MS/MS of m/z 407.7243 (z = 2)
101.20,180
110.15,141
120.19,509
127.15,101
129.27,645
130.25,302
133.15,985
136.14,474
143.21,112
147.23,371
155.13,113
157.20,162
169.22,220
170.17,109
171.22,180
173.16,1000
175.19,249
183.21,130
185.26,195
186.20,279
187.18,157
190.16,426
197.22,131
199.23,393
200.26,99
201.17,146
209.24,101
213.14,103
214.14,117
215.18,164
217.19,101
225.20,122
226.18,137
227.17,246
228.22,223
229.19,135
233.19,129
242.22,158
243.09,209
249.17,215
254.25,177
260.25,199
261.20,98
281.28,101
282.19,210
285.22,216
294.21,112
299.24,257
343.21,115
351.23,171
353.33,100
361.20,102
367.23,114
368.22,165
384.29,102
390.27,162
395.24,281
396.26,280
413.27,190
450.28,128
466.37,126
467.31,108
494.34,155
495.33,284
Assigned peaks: 101.20 [a1]; 133.15 [y1]; 169.22 [b2-NH3]; 173.16 [y2-NH3]; 186.20 [b2]; 190.16 [y2]; 282.19 [b3-NH3]; 285.22 [y3-H2O]; 299.24 [b3]; 395.24 [b4-H2O]; 413.27 [b4]; 494.34 [b5-H2O]; 495.33 [b5-NH3]
Top hit: QGLNVLGN
Assignment confidence: 98%
Alternatives: none
Monoisotopic mass: 813.4345 Da
Error: -0.5 ppm
Intensity explained: 34%
Protein match: Hexamerin 70b (Hex70b, Q6J4Q1)
Position in protein: 356-363
Species: Apis mellifera
Peptide ends: one end was not made by the enzyme

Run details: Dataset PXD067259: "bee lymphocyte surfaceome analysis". The analysed material came from Apis mellifera. The sample: material: hemocytes; extract: cell-surface tryptic shaving peptides. Enzymatic digestion was performed using trypsin. Peptides were fragmented with HCD and the spectra were recorded on Orbitrap Exploris 240. Low-resolution MS/MS; allow 0.5 m/z on fragment masses.